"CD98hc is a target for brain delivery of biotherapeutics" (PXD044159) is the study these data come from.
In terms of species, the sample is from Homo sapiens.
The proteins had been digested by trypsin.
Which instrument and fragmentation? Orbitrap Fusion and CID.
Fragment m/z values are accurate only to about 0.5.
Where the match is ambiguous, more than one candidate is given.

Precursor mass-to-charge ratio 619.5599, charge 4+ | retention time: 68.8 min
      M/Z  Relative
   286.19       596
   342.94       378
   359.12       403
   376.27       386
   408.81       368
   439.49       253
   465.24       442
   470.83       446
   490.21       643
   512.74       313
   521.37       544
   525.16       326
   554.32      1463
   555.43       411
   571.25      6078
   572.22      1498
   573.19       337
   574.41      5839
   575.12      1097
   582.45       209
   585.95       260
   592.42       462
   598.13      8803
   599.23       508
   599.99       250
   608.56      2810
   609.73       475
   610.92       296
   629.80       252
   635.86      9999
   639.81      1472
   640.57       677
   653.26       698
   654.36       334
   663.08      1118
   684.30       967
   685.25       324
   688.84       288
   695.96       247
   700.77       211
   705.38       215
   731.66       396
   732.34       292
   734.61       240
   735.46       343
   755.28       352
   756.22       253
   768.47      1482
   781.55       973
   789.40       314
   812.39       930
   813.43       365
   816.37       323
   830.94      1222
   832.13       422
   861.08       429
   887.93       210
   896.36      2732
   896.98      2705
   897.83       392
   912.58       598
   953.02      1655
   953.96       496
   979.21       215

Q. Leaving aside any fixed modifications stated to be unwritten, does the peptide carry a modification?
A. Yes: a TMT 6/10/11-plex tag on the N-terminus, a TMT 6/10/11-plex tag on K1, carbamidomethylation on C6 and carbamidomethylation on C9.

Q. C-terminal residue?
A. R = arginine.

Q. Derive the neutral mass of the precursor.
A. Taking the proton mass 1.00728 off the m/z and then multiplying by 4 gives 2474.210 Da.

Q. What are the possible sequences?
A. (tmt)-K(tmt)FDGPC(cam)DPC(cam)QGALPDPSR
Confidence: almost certain, 99%
Other contenders: none

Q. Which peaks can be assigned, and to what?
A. {"359.12": "y3", "470.83": "y9^2+", "554.32": "y5-NH3", "555.43": "y5-NH3 iso1", "571.25": "y5", "572.22": "y5 iso1", "639.81": "b7^2+", "684.30": "y6", "685.25": "y6 iso1", "734.61": "b2", "755.28": "y7", "768.47": "b9^2+", "812.39": "y8", "813.43": "y8 iso1", "896.36": "b12^2+", "953.02": "b13^2+"}

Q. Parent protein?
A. Agrin (AGRN, O00468), residues 312 to 329.